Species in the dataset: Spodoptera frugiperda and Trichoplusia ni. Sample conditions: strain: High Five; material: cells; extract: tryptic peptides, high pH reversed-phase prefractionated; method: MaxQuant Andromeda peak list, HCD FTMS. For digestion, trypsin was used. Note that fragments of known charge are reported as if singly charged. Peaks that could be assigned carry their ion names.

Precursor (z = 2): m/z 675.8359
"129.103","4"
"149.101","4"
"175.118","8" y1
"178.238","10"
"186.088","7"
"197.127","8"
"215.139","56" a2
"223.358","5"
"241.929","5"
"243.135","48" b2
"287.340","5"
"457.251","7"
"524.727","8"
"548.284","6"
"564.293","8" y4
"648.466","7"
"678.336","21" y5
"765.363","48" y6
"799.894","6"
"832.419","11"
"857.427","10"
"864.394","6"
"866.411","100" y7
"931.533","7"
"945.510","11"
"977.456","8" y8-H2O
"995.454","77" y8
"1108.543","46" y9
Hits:
  ELLETSNFQNR, 0.99
Formula: C57H91N17O21
Share of listed intensity explained: 77%
Bond coverage: 7 of 10
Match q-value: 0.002
Neutral mass: 1349.657 Da
Specificity: one end was not made by the enzyme
Order not fixed by the main ion series: E1-L2, F8-N10